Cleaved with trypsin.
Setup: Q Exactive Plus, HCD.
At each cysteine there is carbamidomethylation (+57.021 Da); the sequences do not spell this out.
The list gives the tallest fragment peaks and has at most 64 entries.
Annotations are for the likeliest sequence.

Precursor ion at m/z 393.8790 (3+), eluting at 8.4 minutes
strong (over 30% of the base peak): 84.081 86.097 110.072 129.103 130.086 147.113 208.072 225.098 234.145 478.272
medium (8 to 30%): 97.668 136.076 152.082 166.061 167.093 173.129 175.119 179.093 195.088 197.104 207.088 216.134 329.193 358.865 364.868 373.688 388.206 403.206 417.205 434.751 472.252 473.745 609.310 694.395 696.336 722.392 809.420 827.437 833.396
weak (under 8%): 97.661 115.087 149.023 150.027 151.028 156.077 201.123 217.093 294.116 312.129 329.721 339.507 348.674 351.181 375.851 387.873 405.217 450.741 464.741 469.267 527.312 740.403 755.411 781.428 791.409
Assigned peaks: 84.081 (immonium K-NH3); 86.097 (immonium L/I); 110.072 (immonium H); 129.103 (y1-H2O); 130.086 (y1-NH3); 147.113 (y1); 173.129 (internal-SL-CO); 197.104 (a2); 201.123 (internal-SL); 207.088 (b2-H2O); 216.134 (y2-H2O); 225.098 (b2); 234.145 (y2); 294.116 (b3-H2O); 312.129 (b3); 348.674 (b6^2); 364.868 (y9^3); 387.873 (parent-H2O^3); 388.206 (parent-NH3^3); 417.205 (b7^2); 434.751 (y7^2); 464.741 (b8-H2O^2); 469.267 (y8-H2O^2); 472.252 (internal-SLDR); 473.745 (b8^2); 478.272 (y8^2); 696.336 (b6); 755.411 (y6); 833.396 (b7)
Putative IDs:
1) SHSLDRHISK (prob. 0.99)
Modifications: none
Calculated mass: 1178.6156 Da
Backbone bonds with an ion: 8 of 9
Observed mass: 1178.615 Da
Order not fixed by the main ion series: D5-R6